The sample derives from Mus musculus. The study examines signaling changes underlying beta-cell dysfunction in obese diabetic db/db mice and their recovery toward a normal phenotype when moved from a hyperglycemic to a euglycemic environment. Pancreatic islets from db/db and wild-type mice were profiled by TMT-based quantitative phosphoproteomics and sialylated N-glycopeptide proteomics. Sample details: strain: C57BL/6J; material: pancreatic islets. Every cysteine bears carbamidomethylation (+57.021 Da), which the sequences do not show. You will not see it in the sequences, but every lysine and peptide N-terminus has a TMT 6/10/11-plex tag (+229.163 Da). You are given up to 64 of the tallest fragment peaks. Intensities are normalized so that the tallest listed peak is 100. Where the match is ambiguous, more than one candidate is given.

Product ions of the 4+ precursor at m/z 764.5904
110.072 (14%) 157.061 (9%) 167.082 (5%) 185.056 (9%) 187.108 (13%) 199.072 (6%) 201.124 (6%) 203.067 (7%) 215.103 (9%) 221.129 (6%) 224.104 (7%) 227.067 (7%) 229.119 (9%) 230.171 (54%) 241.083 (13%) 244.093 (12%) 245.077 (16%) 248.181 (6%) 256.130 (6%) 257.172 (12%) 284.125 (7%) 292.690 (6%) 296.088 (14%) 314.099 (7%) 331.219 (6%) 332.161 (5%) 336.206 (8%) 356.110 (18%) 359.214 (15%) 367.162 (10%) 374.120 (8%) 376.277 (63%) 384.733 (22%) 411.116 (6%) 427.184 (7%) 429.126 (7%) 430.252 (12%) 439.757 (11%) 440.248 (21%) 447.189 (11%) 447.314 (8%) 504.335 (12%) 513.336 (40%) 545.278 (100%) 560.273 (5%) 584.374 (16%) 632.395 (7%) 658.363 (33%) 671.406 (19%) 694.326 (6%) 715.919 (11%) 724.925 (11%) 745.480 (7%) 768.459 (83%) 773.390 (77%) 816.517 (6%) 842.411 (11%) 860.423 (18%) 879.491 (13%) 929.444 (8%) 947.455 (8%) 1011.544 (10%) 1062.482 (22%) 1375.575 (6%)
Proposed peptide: EADIDSSDES(+79.97)DVEEDVDQPSAHK, probability 0.98
PTMs: phosphorylation on S10 | Formula: C116[13C]8H194N29[15N]2O56P | Mass error: +3.0 ppm | Organism: Mus musculus
Fragment annotation:
110.072,imm H
185.056,internal-DS-H2O
187.108,internal-DV-CO
201.124,internal-DI-CO
203.067,internal-DS
215.103,internal-DV
227.067,internal-DE-H2O
229.119,internal-DI
230.171,intact tag
244.093,internal-DQ
245.077,internal-DE
256.130,internal-PSA
257.172,y(2)++
292.690,y(3)++
331.219,a(1)+
336.206,y(4)++
356.110,internal-EED-H2O
359.214,b(1)+
374.120,internal-EED
376.277,y(1)+
384.733,y(5)++
430.252,b(2)+
439.757,y(6)-H2O++
440.248,y(6)-NH3++
513.336,y(2)+
545.278,b(3)+
584.374,y(3)+
658.363,b(4)+
671.406,y(4)+
768.459,y(5)+
773.390,b(5)+
842.411,b(6)-H2O+
860.423,b(6)+
879.491,y(6)-NH3+
929.444,b(7)-H2O+
947.455,b(7)+
1011.544,y(7)+
1062.482,b(8)+
1375.575,b(11)-H3PO4+